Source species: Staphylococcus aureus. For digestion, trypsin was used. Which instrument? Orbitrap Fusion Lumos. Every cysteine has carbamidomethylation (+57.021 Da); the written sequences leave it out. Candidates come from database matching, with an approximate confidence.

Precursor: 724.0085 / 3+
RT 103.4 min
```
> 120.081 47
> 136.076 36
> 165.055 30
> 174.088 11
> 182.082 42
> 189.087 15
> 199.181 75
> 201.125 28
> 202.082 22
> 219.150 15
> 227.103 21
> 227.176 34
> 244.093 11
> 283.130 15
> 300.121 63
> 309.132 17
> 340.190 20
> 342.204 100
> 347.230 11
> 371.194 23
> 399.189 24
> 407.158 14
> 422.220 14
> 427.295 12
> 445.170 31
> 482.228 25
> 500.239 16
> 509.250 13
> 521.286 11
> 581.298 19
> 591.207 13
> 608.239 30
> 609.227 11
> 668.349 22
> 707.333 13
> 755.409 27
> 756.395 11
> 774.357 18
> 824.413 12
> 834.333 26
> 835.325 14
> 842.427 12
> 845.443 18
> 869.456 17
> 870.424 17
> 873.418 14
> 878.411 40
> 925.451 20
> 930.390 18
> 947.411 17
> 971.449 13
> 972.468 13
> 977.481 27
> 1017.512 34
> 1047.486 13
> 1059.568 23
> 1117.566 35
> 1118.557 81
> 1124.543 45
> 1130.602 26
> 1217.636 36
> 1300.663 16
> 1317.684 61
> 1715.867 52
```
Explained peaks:
m/z 342.204: internal EIV
m/z 120.081: immonium F
m/z 1124.543: y10
m/z 182.082: y1
m/z 878.411: y8
m/z 136.076: immonium Y
m/z 445.170: b4
m/z 608.239: b5
m/z 977.481: y9
m/z 834.333: b7
m/z 202.082: b2
m/z 340.190: internal PEI
m/z 930.390: b8-17
m/z 309.132: internal GNH
m/z 947.411: b8
m/z 283.130: y2
m/z 407.158: internal NEY
m/z 422.220: internal GNHL
m/z 707.333: y6
m/z 591.207: b5-17
m/z 174.088: a2
Putative IDs:
  NSNEYPEIVFVGNHLSSTY | secure, 99%
Intensity explained: 36%; Backbone bonds with an ion: 11 of 18; Observed mass: 2169.004 Da; Specificity: one end was not made by the enzyme